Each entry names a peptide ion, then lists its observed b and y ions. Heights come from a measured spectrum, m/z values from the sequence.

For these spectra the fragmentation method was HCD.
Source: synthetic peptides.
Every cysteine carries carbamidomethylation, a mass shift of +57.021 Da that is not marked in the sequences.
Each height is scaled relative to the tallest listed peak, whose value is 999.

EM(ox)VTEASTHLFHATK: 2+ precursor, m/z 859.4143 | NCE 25
277.0853 | 692 [b2]
319.1976 | 324 [y3]
376.1537 | 304 [b3]
456.2565 | 229 [y4]
603.3250 | 370 [y5]
721.3754 | 282 [y13 2+]
735.8377 | 186 [b13 2+]
786.3616 | 671 [b14 2+]
954.5156 | 333 [y8]
1041.5476 | 614 [y9]
1112.5847 | 761 [y10]
1241.6273 | 627 [y11]
1342.6750 | 999 [y12]
1399.6311 | 328 [b12]
1441.7434 | 318 [y13]

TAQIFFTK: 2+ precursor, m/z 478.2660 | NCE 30
147.1128 | 308 [y1]
173.0921 | 813 [b2]
248.1605 | 358 [y2]
271.6523 | 52 [y4 2+]
301.1506 | 254 [b3]
392.2236 | 58 [y6 2+]
395.2289 | 455 [y3]
414.2347 | 35 [b4]
427.7422 | 27 [y7 2+]
542.2973 | 782 [y4]
655.3813 | 781 [y5]
708.3715 | 30 [b6]
783.4399 | 999 [y6]
854.4771 | 249 [y7]

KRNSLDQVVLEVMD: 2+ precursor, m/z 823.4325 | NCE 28
134.0448 | 3 [y1]
265.0853 | 203 [y2]
285.2033 | 7 [b2]
364.1537 | 73 [y3]
399.2463 | 4 [b3]
421.7276 | 19 [b7 2+]
471.2618 | 134 [b8 2+]
493.1963 | 42 [y4]
520.7960 | 223 [b9 2+]
577.3380 | 195 [b10 2+]
599.3624 | 27 [b5]
606.2803 | 51 [y5]
641.8593 | 999 [b11 2+]
691.3936 | 777 [b12 2+]
705.3488 | 18 [y6]
714.3893 | 113 [b6]
756.9138 | 214 [b13 2+]
842.4479 | 45 [b7]
932.4758 | 15 [y8]
941.5163 | 114 [b8]
1040.5847 | 185 [b9]
1153.6688 | 107 [b10]
1282.7114 | 102 [b11]
1381.7798 | 44 [b12]

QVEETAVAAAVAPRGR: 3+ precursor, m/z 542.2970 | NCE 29
175.1190 | 64 [y1]
228.1343 | 65 [b2]
357.1768 | 16 [b3]
363.7221 | 35 [y7 2+]
399.2407 | 82 [y8 2+]
434.7592 | 364 [y9 2+]
484.2934 | 357 [y10 2+]
519.8120 | 422 [y11 2+]
556.3314 | 19 [y5]
570.3358 | 587 [y12 2+]
634.8571 | 459 [y13 2+]
699.3784 | 999 [y14 2+]
748.9126 | 92 [y15 2+]
868.5112 | 17 [y9]

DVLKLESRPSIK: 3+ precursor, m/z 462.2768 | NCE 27
147.1128 | 196 [y1]
215.1026 | 326 [b2]
222.6445 | 3 [y4 2+]
260.1969 | 14 [y2]
328.1867 | 40 [b3]
344.2110 | 493 [y6 2+]
347.2289 | 3 [y3]
408.7323 | 42 [y7 2+]
444.2816 | 44 [y4]
456.2816 | 157 [b4]
465.2744 | 341 [y8 2+]
471.2744 | 37 [b8 2+]
519.8007 | 2 [b9 2+]
529.3218 | 536 [y9 2+]
563.3168 | 147 [b10 2+]
569.3657 | 24 [b5]
585.8639 | 999 [y10 2+]
600.3828 | 5 [y5]
619.8588 | 182 [b11 2+]
635.3981 | 9 [y11 2+]
687.4148 | 33 [y6]
698.4083 | 71 [b6]
816.4574 | 53 [y7]
929.5414 | 110 [y8]
941.5414 | 6 [b8]
1125.6262 | 8 [b10]